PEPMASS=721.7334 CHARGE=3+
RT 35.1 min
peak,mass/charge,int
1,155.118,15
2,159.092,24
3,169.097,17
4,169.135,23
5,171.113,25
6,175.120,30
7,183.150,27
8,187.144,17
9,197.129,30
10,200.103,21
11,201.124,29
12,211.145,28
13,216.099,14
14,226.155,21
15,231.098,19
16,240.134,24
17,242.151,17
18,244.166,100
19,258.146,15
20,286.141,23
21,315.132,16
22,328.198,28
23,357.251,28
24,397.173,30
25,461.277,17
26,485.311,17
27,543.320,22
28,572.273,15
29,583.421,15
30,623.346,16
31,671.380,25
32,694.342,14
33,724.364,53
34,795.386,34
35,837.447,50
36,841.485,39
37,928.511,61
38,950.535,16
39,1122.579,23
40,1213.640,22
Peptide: KQAPPSDLLGDLSGLQADLPK
Conf.: 90%
Modifications: none
Molecular formula: C95H159N25O32
Calculated monoisotopic mass: 2162.1583 Da
Mass error: +9.3 ppm
Cleavages seen: 11 of 20
Taxon: Nitrospira moscoviensis
Order taken from the database: K1-A3, P4-D7, G10-D11, G14-L15, A17-D18, P20-K21
Ions assigned: y(2) +PK 244.166, y(3) +L 357.251, y(5) +AD 543.320, y(6) +Q 671.380, y(8) +GL 841.485, y(9) +S 928.511, y(12) +GDL 1213.640, b(3) +KQA 328.198, b(7) 724.364, b(8) +L 837.447, b(9) +L 950.535, b(11) +GD 1122.579, y(2)-H2O 226.155, b(2)-NH3 240.134, int. AP 169.097, int. LG 171.113, int. LP-CO 183.150, int. QA 200.103, int. LS 201.124, int. LP 211.145, int. LQ 242.151, int. LSG 258.146, int. LGD 286.141, int. QAD 315.132, int. PPSD 397.173

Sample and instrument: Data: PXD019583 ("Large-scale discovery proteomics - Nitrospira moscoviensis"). The sample derives from Nitrospira moscoviensis. Experimental condition: strain: M-1; genome: NZ_CP011801.1; material: cells; medium: NOB mineral salts medium with nitrite; setting: membrane bioreactor, steady state; extract: membrane protein fraction (DDM solubilised). The digesting enzyme was trypsin. MS instrument: Q Exactive.